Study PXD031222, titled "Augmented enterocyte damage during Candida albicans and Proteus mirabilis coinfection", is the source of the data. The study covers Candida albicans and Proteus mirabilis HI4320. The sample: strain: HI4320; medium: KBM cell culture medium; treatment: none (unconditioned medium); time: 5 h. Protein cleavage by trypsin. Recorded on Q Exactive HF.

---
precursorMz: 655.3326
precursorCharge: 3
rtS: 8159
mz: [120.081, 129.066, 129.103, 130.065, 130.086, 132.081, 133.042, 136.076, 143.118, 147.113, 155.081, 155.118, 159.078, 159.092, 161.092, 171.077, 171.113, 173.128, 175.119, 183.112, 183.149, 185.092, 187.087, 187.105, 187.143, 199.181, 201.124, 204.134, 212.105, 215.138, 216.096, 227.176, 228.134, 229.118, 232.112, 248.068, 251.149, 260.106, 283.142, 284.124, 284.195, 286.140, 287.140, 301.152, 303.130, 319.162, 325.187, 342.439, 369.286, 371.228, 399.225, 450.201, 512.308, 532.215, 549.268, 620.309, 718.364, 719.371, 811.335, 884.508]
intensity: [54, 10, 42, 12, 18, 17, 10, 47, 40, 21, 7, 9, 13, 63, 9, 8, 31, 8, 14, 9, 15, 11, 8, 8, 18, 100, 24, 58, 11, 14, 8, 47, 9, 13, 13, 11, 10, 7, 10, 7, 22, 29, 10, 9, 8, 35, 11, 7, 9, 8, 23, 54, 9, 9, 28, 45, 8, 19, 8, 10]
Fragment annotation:
* 147.11 = y1
* 204.13 = y2
* 319.16 = y3
* 450.20 = y4
* 549.27 = y5
* 620.31 = y6
* 719.37 = y7
* 227.18 = b2
* 284.20 = b3
* 512.31 = b5
* 884.51 = b9
* 129.10 = y1-H2O
* 130.09 = y1-NH3
* 187.11 = y2-NH3
* 301.15 = y3-H2O
* 199.18 = a2
* 286.14 = int GID
* 303.13 = int TNS
* 399.23 = int IGID
* 133.04 = immonium C(cam)
First choice: IIGIDLGTTNSC[Carbamidomethyl]VAVMDGK
Assignment confidence: 99%
Close rivals: nothing close
Modifications: carbamidomethylation on C12; Theoretical neutral mass: 1962.9754 Da; Precursor error: +0.3 ppm; Matched intensity: 49%; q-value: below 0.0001; Protein match: Chaperone protein DnaK (dnaK, B4F2V5); Organism: Proteus mirabilis; Neutral mass: 1962.976 Da; Order taken from the database: I4-D5, L6-T9, N10-C12